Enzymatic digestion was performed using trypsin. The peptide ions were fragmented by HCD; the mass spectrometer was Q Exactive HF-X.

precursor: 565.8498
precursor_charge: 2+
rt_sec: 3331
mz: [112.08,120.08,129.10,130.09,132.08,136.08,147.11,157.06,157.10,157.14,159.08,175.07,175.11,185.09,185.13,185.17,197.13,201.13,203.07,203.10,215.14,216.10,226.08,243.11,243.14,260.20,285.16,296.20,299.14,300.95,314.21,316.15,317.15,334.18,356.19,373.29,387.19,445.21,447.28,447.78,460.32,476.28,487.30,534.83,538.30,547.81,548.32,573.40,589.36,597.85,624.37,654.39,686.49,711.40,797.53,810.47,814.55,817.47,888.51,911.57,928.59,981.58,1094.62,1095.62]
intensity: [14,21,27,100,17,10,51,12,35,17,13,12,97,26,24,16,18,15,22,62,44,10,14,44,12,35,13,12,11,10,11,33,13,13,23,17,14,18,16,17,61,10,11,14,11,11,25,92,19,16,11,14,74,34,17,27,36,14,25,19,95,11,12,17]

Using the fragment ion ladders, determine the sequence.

The precursor at m/z 565.8498, charge 2+, has a neutral mass of 1129.685 Da.

y ladder (C-terminus first), start = water + proton (19.018):
y1 147.11: +128.09 = K
y2 260.20: +113.09 = L/I
y3 373.29: +113.09 = L/I
y4 460.32: +87.03 = S
y5 573.40: +113.08 = L/I
y6 686.49: +113.09 = L/I
y7 814.55: +128.06 = Q
y8 928.59: +114.04 = N
MH+ exceeds the last y ion by 202.10, corresponding to a gap consistent with T + T

b ions in order from the N-terminus, measured from a proton (1.007):
b2 203.10: +202.09 = a gap, perhaps A + M, or C + V, or T + T
b3 317.15: +114.05 = N
b4 445.21: +128.06 = Q

Result: <gap 202.09>NQLLSLLK, incomplete where a mass is shown. Leu and Ile weigh the same, so both are written L.

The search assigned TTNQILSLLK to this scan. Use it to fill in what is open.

202.09 = TT (calculated 202.095)
Total: 1129.671 Da calculated, 1129.685 Da from the precursor.

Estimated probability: 99%
Peaks accounted for: 129.10: y1-H2O, 130.09: y1-NH3, 147.11: y1, 175.11: a2, 185.09: b2-H2O, 201.13: int. LS, 203.10: b2, 216.10: int. TN, 243.11: int. NQ, 260.20: y2, 296.20: int. ILS-H2O, 299.14: b3-H2O, 314.21: int. ILS, 317.15: b3, 356.19: int. NQI, 373.29: y3, 445.21: b4, 460.32: y4, 573.40: y5, 686.49: y6, 797.53: y7-NH3, 814.55: y7, 911.57: y8-NH3, 928.59: y8